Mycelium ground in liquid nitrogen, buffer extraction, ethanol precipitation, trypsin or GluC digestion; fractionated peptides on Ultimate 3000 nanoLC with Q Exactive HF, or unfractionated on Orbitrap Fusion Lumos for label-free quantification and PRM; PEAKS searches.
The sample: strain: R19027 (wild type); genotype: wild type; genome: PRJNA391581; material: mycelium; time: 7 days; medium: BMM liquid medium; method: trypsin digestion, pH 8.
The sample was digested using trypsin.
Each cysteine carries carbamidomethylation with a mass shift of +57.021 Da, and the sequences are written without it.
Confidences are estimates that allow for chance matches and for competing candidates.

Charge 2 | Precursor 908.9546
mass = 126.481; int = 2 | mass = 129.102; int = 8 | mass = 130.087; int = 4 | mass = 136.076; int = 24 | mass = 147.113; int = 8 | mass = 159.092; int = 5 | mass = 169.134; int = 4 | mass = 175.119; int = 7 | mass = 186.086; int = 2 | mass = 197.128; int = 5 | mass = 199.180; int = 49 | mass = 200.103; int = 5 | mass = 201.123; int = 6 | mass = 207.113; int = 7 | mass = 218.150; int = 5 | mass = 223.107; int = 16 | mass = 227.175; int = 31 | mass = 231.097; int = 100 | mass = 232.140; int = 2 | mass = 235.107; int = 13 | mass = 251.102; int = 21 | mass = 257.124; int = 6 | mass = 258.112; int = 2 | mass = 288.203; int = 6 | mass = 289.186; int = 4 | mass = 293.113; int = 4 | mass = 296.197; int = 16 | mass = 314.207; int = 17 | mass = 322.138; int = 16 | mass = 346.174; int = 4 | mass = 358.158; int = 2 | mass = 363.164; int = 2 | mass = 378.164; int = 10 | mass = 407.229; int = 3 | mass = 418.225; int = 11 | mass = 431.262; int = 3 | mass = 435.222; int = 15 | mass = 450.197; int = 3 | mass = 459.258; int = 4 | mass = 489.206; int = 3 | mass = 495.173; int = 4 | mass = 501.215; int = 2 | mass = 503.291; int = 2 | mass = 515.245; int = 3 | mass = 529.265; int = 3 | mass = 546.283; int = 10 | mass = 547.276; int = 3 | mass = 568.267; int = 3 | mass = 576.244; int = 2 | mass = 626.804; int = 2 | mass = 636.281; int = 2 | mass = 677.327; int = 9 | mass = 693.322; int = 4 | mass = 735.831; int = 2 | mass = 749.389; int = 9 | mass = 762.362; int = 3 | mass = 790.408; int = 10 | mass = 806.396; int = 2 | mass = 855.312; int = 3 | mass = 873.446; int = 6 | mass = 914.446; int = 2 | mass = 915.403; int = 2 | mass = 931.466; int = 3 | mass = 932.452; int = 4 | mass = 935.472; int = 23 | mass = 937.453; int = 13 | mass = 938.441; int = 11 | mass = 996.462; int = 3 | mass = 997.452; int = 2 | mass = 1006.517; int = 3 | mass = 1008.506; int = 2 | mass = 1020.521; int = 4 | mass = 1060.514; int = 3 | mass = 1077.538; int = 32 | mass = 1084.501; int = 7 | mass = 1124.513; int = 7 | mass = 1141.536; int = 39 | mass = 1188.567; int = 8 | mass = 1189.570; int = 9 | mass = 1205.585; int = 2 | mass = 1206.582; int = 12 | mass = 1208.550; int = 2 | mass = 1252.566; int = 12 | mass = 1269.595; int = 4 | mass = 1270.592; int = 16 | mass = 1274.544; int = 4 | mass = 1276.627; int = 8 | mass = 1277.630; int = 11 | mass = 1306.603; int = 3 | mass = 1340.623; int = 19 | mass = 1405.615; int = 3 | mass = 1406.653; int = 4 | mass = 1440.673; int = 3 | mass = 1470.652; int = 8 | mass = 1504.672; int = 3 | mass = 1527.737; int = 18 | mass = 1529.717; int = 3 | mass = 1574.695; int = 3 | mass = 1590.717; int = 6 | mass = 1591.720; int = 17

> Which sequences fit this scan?
IISYAQGFM(+15.99)LMQEAAK - 95%; IISYAQGFMLM(+15.99)QEAAK - 5%

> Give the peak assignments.
mz,ion
199.180,a2
1141.536,y10
1077.538,y10-CH4SO
227.175,b2
136.076,Imm-Y
1340.623,y12
314.207,b3
296.197,b3-H2O
322.138,int SYA
435.222,int ISYA
937.453,y8
1252.566,y11-NH3
1277.630,y12-CH4SO+i
418.225,y4
546.283,y5
790.408,y7
677.327,y6
1276.627,y12-CH4SO
129.102,y1-H2O
147.113,y1
1084.501,y9
1124.513,y10-NH3
1590.717,y14
201.123,y2-NH3
873.446,y8-CH4SO
257.124,int AQG
218.150,y2
130.087,y1-NH3
289.186,y3
1269.595,y11
1020.521,y9-CH4SO
459.258,b4-H2O
450.197,int SYAQ
529.265,y5-NH3
363.164,int YAQ

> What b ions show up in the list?
b2 and b3.

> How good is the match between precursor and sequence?
Compared with the calculated m/z (908.9522), the error amounts to +2.6 ppm.

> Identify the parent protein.
6-phosphogluconate dehydrogenase, decarboxylating (SMACR_02832, A0A8S9A005), residues 334 to 349.

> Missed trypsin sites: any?
No.